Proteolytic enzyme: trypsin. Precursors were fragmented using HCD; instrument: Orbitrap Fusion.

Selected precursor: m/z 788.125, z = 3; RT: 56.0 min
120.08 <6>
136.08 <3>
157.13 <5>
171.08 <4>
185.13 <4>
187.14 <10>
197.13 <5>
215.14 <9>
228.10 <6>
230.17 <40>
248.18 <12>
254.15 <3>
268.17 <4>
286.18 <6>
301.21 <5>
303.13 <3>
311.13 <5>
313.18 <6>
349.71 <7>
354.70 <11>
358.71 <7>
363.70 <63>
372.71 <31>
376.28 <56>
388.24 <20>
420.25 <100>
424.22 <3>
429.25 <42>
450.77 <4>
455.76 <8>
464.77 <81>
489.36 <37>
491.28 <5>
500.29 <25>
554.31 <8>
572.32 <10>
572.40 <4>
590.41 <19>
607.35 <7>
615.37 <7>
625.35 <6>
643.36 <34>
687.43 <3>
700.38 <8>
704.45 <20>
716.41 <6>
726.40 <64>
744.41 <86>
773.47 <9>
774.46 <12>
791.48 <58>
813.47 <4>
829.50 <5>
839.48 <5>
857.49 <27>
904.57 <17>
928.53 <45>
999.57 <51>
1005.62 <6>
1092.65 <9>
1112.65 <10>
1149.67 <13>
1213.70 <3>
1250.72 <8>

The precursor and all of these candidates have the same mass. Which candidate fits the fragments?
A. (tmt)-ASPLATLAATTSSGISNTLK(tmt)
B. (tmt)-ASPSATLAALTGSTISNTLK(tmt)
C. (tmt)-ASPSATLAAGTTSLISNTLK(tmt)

B, that is, (tmt)-ASPSATLAALTGSTISNTLK(tmt). For the b and y ions, the match counts are 8 for A, 20 for B and 14 for C.

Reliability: very strong
Fragment matches: {"157.13": "internal LA-CO", "185.13": "internal LA", "187.14": "internal TL-CO", "197.13": "internal TL-H2O", "215.14": "internal TL", "230.17": "intact tag", "268.17": "internal ATL-H2O", "286.18": "internal ATL", "301.21": "b1", "303.13": "internal SNT", "376.28": "y1", "388.24": "b2", "489.36": "y2", "554.31": "b4-H2O", "572.32": "b4", "572.40": "y3-H2O", "590.41": "y3", "615.37": "a5", "625.35": "b5-H2O", "643.36": "b5", "687.43": "y4-NH3", "704.45": "y4", "716.41": "a6", "726.40": "b6-H2O", "744.41": "b6", "773.47": "y5-H2O", "774.46": "y5-NH3", "791.48": "y5", "829.50": "a7", "839.48": "b7-H2O", "857.49": "b7", "904.57": "y6", "928.53": "b8", "999.57": "b9", "1005.62": "y7", "1092.65": "y8", "1112.65": "b10", "1149.67": "y9", "1213.70": "b11", "1250.72": "y10"}